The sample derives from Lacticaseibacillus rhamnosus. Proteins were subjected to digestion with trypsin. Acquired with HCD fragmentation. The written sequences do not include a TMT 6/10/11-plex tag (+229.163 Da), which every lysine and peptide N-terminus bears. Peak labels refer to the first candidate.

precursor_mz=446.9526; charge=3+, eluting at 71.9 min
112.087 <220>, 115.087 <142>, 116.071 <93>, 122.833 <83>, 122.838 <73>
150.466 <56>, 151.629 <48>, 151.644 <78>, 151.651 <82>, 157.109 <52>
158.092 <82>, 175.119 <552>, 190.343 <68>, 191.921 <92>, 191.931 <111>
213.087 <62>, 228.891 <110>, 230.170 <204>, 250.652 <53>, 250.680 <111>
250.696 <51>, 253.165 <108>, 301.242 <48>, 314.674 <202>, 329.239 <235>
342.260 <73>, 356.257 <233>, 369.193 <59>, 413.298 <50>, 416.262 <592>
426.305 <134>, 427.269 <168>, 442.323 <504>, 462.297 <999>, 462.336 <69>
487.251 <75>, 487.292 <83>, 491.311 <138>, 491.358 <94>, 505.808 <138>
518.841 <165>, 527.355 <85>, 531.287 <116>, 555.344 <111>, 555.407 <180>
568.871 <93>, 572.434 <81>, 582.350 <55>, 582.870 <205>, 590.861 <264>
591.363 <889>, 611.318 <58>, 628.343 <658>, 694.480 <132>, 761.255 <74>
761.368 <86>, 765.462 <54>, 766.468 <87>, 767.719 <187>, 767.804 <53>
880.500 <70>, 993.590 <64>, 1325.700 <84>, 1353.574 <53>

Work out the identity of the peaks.
| m/z | ion |
|---|---|
| 112.087 | imm R-NH3 |
| 157.109 | y1-H2O |
| 158.092 | y1-NH3 |
| 175.119 | y1 |
| 213.087 | int. PD |
| 230.170 | intact tag |
| 301.242 | a1 |
| 314.674 | y5^2 |
| 329.239 | b1 |
| 356.257 | b4^2 |
| 416.262 | y3 |
| 442.323 | b2 |
| 462.297 | b6^2 |
| 505.808 | y8^2 |
| 518.841 | b7^2 |
| 531.287 | y4 |
| 555.407 | b3 |
| 582.870 | b8^2 |
| 611.318 | y5-NH3 |
| 628.343 | y5 |
| 694.480 | b4-NH3 |
| 880.500 | y7-NH3 |
| 993.590 | y8-NH3 |

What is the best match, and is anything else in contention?
VILRPDLQR, 99%

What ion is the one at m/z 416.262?
m/z 416.262 is assigned as y3, that is, the last 3 residues (LQR), charge 1+.

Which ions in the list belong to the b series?
b1, b2, b3, b4, b6, b7 and b8.

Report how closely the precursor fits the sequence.
The calculated m/z comes out at 446.9521, for an error of +1.0 ppm.

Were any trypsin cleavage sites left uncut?
None present.